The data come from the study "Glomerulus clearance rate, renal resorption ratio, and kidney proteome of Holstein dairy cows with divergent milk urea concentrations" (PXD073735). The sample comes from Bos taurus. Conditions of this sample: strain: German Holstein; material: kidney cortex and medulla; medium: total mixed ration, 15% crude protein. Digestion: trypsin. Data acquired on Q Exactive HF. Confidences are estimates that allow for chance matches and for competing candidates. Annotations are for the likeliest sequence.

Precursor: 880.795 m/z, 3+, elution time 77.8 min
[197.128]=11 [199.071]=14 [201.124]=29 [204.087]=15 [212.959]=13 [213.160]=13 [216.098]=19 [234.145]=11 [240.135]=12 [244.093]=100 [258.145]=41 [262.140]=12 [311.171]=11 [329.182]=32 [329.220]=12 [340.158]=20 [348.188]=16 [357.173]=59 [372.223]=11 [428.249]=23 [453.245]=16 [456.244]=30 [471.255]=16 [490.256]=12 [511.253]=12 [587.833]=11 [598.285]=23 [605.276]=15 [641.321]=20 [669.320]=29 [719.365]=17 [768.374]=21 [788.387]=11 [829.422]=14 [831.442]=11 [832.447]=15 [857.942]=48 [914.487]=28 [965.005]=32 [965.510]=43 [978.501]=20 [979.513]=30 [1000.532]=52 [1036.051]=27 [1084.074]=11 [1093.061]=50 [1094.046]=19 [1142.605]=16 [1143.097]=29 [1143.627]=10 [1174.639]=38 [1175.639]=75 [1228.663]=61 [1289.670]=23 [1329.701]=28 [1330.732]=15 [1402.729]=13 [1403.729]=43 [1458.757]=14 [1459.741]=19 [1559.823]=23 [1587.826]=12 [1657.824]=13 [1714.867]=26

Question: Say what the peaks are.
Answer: y_2 (234.15) | y_3 (348.19) | y_4 (511.25) | y_5 (598.29) | y_6 (669.32) | y_7 (768.37) | y_11 (1228.66) | y_12 (1329.70) | y_13 (1458.76) | y_15 (1657.82) | y_15++ (829.42) | y_16 (1714.87) | y_16++ (857.94) | y_17++ (914.49) | y_18++ (965.01) | y_19++ (1000.53) | y_20++ (1036.05) | y_21++ (1093.06) | y_22++ (1142.61) | b_3 (244.09) | b_4 (357.17) | b_5 (456.24) | b_7 (641.32) | y_21-H2O++ (1084.07) | b_11-H2O (965.51) | a_3 (216.10) | a_4 (329.18) | a_5 (428.25) | internal-LV (213.16) | internal-VAS-H2O (240.14) | internal-VAS (258.15) | y_22++ 13C (1143.10)

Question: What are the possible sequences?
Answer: N(+0.98)GALVNAATLGAQETPLHLVASYNSK [95%]

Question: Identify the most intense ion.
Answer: At m/z 244.093: b_3, corresponding to the first 3 residues (NGA), charge 1+.